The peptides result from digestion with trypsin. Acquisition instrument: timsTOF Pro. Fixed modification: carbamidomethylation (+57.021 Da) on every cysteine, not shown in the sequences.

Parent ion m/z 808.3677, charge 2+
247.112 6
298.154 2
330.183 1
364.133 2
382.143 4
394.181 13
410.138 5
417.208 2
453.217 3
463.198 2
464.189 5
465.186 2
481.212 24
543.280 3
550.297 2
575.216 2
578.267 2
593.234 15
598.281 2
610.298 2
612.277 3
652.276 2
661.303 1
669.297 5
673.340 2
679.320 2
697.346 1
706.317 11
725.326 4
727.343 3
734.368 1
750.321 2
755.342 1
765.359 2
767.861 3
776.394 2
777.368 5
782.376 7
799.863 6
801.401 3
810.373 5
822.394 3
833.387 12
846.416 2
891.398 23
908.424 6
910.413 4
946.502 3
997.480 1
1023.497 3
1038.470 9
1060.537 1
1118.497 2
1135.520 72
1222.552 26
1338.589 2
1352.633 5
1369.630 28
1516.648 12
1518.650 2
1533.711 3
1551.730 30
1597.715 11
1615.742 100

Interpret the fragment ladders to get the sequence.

The neutral mass calculated from the precursor m/z 808.3677 and charge 2+ is 1614.721 Da.

y ions: C-terminus first, starting mass water plus a proton (19.018):
y ion 464.189: +445.171 = an unresolved gap
y ion 593.234: +129.045 = E
y ion 706.317: +113.083 = L/I
y ion 891.398: +185.081 = maybe A + N, or G + Q; order not shown
y ion 1038.470: +147.072 = F
y ion 1135.520: +97.050 = P
y ion 1222.552: +87.032 = S
y ion 1369.630: +147.078 = F
y ion 1516.648: +147.018 = M(+15.99)
Taking the last y ion from MH+ leaves 99.08 = V

b series (read from the N-terminus; start 1.007, a proton):
b2 247.112: +246.105 = maybe M(+15.99) + V; order not shown
b3 394.181: +147.069 = F
b4 481.212: +87.031 = S
b5 578.267: +97.055 = P
b6 725.326: +147.059 = F
b8 910.413: +185.087 = maybe A + N, or G + Q; order not shown
b9 1023.497: +113.084 = L/I

Result: VM[Oxidation]FSPF{185.087}LE{445.171}, incomplete where a mass is shown. L is written for L/I.

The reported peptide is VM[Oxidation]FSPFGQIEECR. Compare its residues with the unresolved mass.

GQ weighs 185.080, for the gap of 185.087.
EC[Carbamidomethyl]R weighs 445.174, for the gap of 445.171.
Total: 1614.717 Da calculated, 1614.721 Da from the precursor.

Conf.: high, 99%
What each peak is: [(247.112, "b2+"), (330.183, "b3-CH4SO+"), (364.133, "int M[Oxidation]FS-H2O"), (382.143, "int M[Oxidation]FS"), (394.181, "b3+"), (453.217, "a4+"), (463.198, "b4-H2O+"), (464.189, "y3+"), (481.212, "b4+"), (575.216, "y4-H2O+"), (578.267, "b5+"), (593.234, "y4+"), (706.317, "y5+"), (725.326, "b6+"), (750.321, "y12-NH3++"), (799.863, "precursor-NH3++"), (846.416, "b8-CH4SO+"), (891.398, "y7+"), (910.413, "b8+"), (1023.497, "b9+"), (1038.470, "y8+"), (1118.497, "y9-NH3+"), (1135.520, "y9+"), (1222.552, "y10+"), (1369.630, "y11+"), (1516.648, "y12+")]